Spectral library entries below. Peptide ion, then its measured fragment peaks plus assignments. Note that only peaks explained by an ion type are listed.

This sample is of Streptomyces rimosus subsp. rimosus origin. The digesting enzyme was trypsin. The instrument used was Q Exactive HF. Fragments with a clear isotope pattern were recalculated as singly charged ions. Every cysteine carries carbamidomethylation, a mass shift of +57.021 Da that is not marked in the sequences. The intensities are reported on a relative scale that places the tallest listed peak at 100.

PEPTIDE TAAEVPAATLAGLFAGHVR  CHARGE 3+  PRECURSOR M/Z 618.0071
    141.103 / 18 (int. PA-CO)
    143.118 / 14 (int. GL-CO)
    145.098 / 57 (a2)
    169.098 / 31 (int. PA)
    171.113 / 8 (int. GL)
    173.092 / 68 (b2)
    175.119 / 31 (y1)
    197.128 / 8 (int. VP)
    201.087 / 30 (int. AE)
    201.124 / 20 (int. EV-CO)
    226.119 / 9 (b3-H2O)
    229.118 / 14 (int. EV)
    240.135 / 28 (int. PAA)
    244.130 / 26 (b3)
    272.127 / 9 (int. AAE)
    300.156 / 16 (int. AEV)
    355.164 / 9 (b4-H2O)
    373.173 / 35 (b4)
    468.266 / 14 (y4)
    686.377 / 56 (y6)
    799.462 / 11 (y7)
    839.454 / 25 (b18(2+))
    856.480 / 94 (y8)
    927.519 / 100 (y9)
    1040.602 / 40 (y10)
    1141.657 / 34 (y11)
    1212.688 / 19 (y12)
    1362.757 / 12 (y14-H2O)
    1380.781 / 55 (y14)
Probability: 0.99

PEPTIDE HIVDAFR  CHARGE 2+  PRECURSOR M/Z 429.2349
    72.082 / 64 (V immonium)
    86.097 / 100 (L/I immonium)
    110.072 / 57 (H immonium)
    112.088 / 4 (R-NH3 immonium)
    120.081 / 16 (F immonium)
    158.093 / 4 (y1-NH3)
    175.120 / 22 (y1)
    187.108 / 5 (int. VD-CO)
    215.103 / 7 (int. VD)
    223.156 / 28 (a2)
    251.151 / 9 (b2)
    286.142 / 3 (int. VDA)
    305.162 / 3 (y2-NH3)
    322.189 / 5 (y2)
    393.225 / 14 (y3)
    607.321 / 19 (y5)
    720.405 / 11 (y6)
Probability: 0.95

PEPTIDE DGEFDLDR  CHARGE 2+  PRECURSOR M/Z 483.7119
    84.045 / 12 (E-H2O immonium)
    86.097 / 100 (L/I immonium)
    88.040 / 14 (a1)
    102.056 / 44 (E immonium)
    112.088 / 5 (R-NH3 immonium)
    120.081 / 32 (F immonium)
    145.061 / 16 (a2)
    158.093 / 5 (y1-NH3)
    173.056 / 25 (b2)
    175.120 / 39 (y1)
    290.146 / 10 (y2)
    302.099 / 12 (b3)
    403.233 / 31 (y3)
    518.259 / 34 (y4)
    665.328 / 45 (y5)
Probability: 0.99

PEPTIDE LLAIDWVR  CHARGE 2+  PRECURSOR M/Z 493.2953
    72.082 / 23 (V immonium)
    86.097 / 100 (L/I immonium)
    88.040 / 1 (D immonium)
    112.088 / 1 (R-NH3 immonium)
    157.134 / 4 (int. LA-CO)
    158.093 / 3 (y1-NH3)
    159.092 / 4 (W immonium)
    175.120 / 16 (y1)
    185.129 / 3 (int. LA)
    199.181 / 23 (a2)
    227.176 / 10 (b2)
    257.163 / 2 (y2-NH3)
    274.188 / 6 (y2)
    298.215 / 3 (b3)
    460.269 / 8 (y3)
    575.295 / 6 (y4)
    688.382 / 6 (y5)
    759.418 / 28 (y6)
    872.502 / 5 (y7)
Probability: 0.99

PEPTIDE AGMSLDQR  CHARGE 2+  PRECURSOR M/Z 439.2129
    84.045 / 7 (Q-NH3 immonium)
    86.097 / 100 (L/I immonium)
    101.072 / 11 (a2)
    104.054 / 61 (M immonium)
    129.067 / 12 (b2)
    175.120 / 25 (y1)
    303.179 / 35 (y2)
    366.179 / 8 (y6-H2O(2+))
    418.205 / 5 (y3)
    531.289 / 7 (y4)
    618.324 / 42 (y5)
    806.377 / 4 (y7)
Probability: 0.99

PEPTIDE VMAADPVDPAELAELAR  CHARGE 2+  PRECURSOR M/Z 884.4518
    175.119 / 25 (y1)
    203.121 / 32 (a2)
    231.117 / 32 (b2)
    258.109 / 9 (int. AAD)
    302.154 / 20 (b3)
    312.156 / 19 (int. DPV)
    488.218 / 8 (b5)
    672.405 / 8 (y6)
    969.538 / 96 (y9)
    1084.563 / 30 (y10)
    1183.636 / 6 (y11)
    1280.687 / 100 (y12)
    1395.716 / 16 (y13)
    1466.751 / 8 (y14)
    1522.739 / 8 (b15)
    1537.789 / 8 (y15)
Probability: 0.99